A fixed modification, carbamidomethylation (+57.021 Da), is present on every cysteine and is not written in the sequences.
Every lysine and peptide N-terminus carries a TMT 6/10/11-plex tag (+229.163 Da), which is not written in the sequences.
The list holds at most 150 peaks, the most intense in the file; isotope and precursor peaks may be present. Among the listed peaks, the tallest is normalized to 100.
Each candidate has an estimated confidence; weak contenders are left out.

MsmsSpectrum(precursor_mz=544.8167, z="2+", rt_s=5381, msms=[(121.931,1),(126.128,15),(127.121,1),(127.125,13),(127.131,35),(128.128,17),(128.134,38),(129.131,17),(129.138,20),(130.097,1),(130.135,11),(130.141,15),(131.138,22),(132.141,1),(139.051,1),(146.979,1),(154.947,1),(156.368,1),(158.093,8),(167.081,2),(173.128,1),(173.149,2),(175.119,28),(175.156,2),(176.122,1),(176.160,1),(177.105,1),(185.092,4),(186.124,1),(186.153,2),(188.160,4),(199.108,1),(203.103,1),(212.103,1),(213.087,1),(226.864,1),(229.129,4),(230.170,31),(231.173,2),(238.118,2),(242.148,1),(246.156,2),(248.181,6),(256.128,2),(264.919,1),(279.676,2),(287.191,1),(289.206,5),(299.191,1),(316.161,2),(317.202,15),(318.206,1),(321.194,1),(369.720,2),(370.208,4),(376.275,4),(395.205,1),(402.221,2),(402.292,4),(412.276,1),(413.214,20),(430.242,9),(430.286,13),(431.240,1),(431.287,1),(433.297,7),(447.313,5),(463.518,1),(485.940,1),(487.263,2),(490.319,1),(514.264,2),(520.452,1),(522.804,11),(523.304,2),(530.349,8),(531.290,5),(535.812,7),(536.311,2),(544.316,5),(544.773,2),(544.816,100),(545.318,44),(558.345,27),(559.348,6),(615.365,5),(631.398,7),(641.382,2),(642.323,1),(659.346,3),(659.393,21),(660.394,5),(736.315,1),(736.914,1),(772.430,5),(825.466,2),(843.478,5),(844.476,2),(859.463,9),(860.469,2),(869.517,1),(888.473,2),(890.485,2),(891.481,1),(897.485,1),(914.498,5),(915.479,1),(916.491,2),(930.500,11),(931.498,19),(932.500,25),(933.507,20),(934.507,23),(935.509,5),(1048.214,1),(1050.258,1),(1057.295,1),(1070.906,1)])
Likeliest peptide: SLQTPSAR
Assignment confidence: very strong
Mods: only the fixed ones
Molecular formula: C43[13C]4H82N13[15N]O15
Calculated monoisotopic mass: 1087.6189 Da
Explained intensity: 73%
Protein match: Ribosomal oxygenase 1 (RIOX1, Q9H6W3)
Protein positions: 114-121
Organism: Homo sapiens
Order not shown by the fragments: P5-S6
Interpreted peaks: {"175.119": "y1 +R", "246.156": "y2 +A", "430.242": "y4 +PS", "531.290": "y5 +T", "659.346": "y6 +Q", "772.430": "y7 +L", "317.202": "b1 +S", "430.286": "b2 +L", "558.345": "b3 +Q", "659.393": "b4 +T", "843.478": "b6 +PS", "158.093": "y1-NH3", "229.129": "y2-NH3", "316.161": "y3-NH3", "413.214": "y4-NH3", "514.264": "y5-NH3", "642.323": "y6-NH3", "412.276": "b2-H2O", "641.382": "b4-H2O", "825.466": "b6-H2O", "897.485": "b7-NH3", "289.206": "a1", "402.292": "a2", "530.349": "a3", "631.398": "a4", "535.812": "p-H2O++", "544.816": "p++", "167.081": "internal PS-H2O", "185.092": "internal PS", "199.108": "internal TP", "238.118": "internal PSA-H2O", "242.148": "internal LQ", "256.128": "internal PSA", "230.170": "intact tag", "126.128": "reporter ion", "127.121": "reporter ion", "127.125": "reporter ion", "127.131": "reporter ion", "128.128": "reporter ion", "128.134": "reporter ion", "129.131": "reporter ion", "129.138": "reporter ion", "130.135": "reporter ion", "130.141": "reporter ion", "131.138": "reporter ion", "132.141": "reporter ion M+1", "176.122": "y1 M+1", "231.173": "intact tag M+1", "318.206": "b1 M+1", "431.287": "b2 M+1", "536.311": "p-H2O++ M+1", "545.318": "p++ M+1", "559.348": "b3 M+1", "660.394": "b4 M+1", "844.476": "b6 M+1"}

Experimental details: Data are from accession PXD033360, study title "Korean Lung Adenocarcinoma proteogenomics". The sample was obtained from Homo sapiens. Experimental condition: material: lung tissue; clinical group: never-smoker lung adenocarcinoma without EGFR or ALK alteration; extract: tryptic peptides, high-pH reversed-phase fraction, global proteome; fraction: 16. The protease used was trypsin. Note that the data were acquired on Q Exactive with HCD fragmentation.